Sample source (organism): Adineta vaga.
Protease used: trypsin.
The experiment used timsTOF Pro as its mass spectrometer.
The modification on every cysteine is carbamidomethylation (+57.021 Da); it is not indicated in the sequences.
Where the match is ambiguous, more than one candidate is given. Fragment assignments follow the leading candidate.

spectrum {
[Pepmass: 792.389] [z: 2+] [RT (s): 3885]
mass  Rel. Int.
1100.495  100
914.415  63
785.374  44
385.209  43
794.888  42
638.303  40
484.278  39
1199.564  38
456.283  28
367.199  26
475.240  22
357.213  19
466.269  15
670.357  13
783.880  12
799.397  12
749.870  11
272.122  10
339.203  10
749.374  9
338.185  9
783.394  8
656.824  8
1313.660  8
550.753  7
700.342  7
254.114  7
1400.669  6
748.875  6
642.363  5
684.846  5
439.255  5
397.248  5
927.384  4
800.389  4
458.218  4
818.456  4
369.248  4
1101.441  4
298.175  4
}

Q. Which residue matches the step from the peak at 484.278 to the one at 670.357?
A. Measured gap 186.079 versus residue mass 186.079: a match to tryptophan (W).

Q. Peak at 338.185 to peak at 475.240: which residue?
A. Observed difference: 137.055. Matching residue: histidine (H). Residue mass: 137.059.

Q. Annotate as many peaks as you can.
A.
338.185: y2 +YR
475.240: y3 +H
638.303: y4 +Y
785.374: y5 +F
914.415: y6 +E
1100.495: y7 +W
550.753: y7++
1199.564: y8 +V
656.824: y9++ +L
700.342: y10++ +S
748.875: y11++ +P
272.122: b3 +SPS
385.209: b4 +L
484.278: b5 +V
670.357: b6 +W
799.397: b7 +E
458.218: y3-NH3
254.114: b3-H2O
367.199: b4-H2O
466.269: b5-H2O
357.213: a4
456.283: a5
642.363: a6
783.880: precursor-NH3++
298.175: PSL internal
749.374: y11++ iso1
749.870: y11++ iso2

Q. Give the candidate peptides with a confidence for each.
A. SPSLVWEFYHYR - 0.99

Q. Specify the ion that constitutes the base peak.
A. The identity of the m/z 1100.495 peak is y7: the last 7 residues (WEFYHYR), charge 1+.

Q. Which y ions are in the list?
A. y2, y3, y4, y5, y6, y7, y8, y9, y10 and y11.

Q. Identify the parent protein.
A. NAD-dependent protein deacylase (EDS130_LOCUS36248, A0A815LHU9, Adineta ricciae), residues 63 to 74; number of other genes with the same peptide: 3.